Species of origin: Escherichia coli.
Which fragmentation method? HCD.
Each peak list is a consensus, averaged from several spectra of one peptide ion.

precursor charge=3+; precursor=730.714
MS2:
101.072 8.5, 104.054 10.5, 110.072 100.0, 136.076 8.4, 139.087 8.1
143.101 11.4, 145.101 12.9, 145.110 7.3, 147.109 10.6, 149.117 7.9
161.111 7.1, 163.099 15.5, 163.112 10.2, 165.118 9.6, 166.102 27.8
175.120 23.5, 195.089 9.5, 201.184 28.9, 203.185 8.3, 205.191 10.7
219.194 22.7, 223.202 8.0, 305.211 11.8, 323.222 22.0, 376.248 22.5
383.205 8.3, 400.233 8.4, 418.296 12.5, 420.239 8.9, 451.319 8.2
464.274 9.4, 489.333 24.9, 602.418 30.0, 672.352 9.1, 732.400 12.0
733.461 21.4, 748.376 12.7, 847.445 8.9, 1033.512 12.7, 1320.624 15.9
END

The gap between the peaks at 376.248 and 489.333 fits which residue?
Observed difference: 113.085. Matching residue: leucine or isoleucine (L/I). Residue mass: 113.084.

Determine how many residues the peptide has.
17 residues long.

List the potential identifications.
(+304.21)-ALLMHGTEGEVYANPQR [very high, 99%]

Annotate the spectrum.
175.120 is y1 +R; 400.233 is y3 +PQ; 748.376 is y6 +YAN; 847.445 is y7 +V; 1033.512 is y9 +GE; 1320.624 is y12 +GTE; 376.248 is b1 +(+304.21)-A; 489.333 is b2 +L; 602.418 is b3 +L; 733.461 is b4 +M; 464.274 is b6++ +HG; 672.352 is b10++; 383.205 is y3-NH3; 195.089 is int. HG; 101.072 is imm(Q); 104.054 is imm(M); 110.072 is imm(H); 136.076 is imm(Y); 305.211 is intact tag

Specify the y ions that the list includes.
y1, y3, y6, y7, y9 and y12.

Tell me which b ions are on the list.
b1, b2, b3, b4, b6 and b10.

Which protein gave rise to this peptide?
Uncharacterized protein YbiB (ybiB, P30177), residues 222 to 238.

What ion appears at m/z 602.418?
m/z 602.418 is assigned as b3, that is, the first 3 residues (ALL), charge 1+.